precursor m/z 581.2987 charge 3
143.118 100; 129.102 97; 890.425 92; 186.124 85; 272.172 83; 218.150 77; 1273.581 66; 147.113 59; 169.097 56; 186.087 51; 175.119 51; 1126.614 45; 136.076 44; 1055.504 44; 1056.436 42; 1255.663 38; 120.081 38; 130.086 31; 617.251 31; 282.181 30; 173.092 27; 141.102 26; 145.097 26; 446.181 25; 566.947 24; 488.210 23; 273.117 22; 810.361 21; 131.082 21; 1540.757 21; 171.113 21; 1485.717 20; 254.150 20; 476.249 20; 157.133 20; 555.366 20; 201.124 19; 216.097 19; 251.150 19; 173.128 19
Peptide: (+57.02)-GIIKPGATHSNEFDAK [very low]; alternatively GIIK(+57.02)PGATHSNEFDAK [very low]
Precursor neutral mass: 1740.874 Da
Identified fragments, assuming the first:
147.113,y1
218.150,y2
810.361,y7
1273.581,y12
129.102,y1-H2O
130.086,y1-NH3
201.124,y2-NH3
120.081,immonium F

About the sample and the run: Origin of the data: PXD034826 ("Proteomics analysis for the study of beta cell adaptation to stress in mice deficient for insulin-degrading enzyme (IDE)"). The sample was prepared from Mus musculus. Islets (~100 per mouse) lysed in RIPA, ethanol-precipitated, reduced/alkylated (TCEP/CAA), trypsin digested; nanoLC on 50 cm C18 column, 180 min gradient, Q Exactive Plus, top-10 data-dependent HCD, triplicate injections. Sample details: strain: NOD; material: pancreatic islets. Protease for the digest: trypsin. Fragments with a clear isotope pattern were recalculated as singly charged ions.